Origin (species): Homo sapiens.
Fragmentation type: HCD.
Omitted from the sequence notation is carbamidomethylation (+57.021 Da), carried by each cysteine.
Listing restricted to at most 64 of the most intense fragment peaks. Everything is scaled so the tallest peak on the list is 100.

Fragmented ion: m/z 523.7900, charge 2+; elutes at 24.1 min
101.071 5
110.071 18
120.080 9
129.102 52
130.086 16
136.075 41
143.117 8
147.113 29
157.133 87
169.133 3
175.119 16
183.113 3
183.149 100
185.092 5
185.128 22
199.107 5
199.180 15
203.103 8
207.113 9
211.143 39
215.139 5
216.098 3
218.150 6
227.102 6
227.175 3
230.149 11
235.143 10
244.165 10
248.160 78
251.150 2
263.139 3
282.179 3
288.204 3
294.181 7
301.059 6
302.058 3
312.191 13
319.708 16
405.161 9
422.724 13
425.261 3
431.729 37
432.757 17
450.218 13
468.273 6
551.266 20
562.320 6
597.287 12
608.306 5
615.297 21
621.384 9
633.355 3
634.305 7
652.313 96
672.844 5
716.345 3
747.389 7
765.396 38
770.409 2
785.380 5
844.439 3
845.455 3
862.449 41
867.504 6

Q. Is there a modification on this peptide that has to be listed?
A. No reportable modification.

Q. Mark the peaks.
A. y(1) 147.113; y(2) 248.160; y(4) 450.218; y(5) 551.266; y(6) 652.313; y(7) 765.396; y(8) 862.449; y(8)²⁺ 431.729; b(2) 185.128; b(3) 282.179; y(1)-H2O 129.102; y(1)-NH3 130.086; y(2)-H2O 230.149; y(6)-H2O 634.305; y(7)-H2O 747.389; y(8)-H2O 844.439; y(8)-H2O²⁺ 422.724; a(2) 157.133; int(LP-CO) 183.149; int(TT-H2O) 185.092; int(TT) 203.103; int(LP) 211.143; int(LT) 215.139; int(PLT-H2O) 294.181; int(PLT) 312.191; int(TTSD) 405.161; int(PLTTSD) 615.297

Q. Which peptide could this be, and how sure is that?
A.
- ALPLTTSDTK, high, 99%

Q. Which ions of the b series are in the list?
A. b2 and b3.

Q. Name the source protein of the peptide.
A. E3 ubiquitin-protein ligase HUWE1 (HUWE1, Q7Z6Z7), residues 1499 to 1508.

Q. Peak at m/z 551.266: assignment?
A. m/z 551.266 is labelled y(5), which refers to the last 5 residues (TSDTK), charge 1+.

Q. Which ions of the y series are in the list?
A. y1, y2, y4, y5, y6, y7 and y8.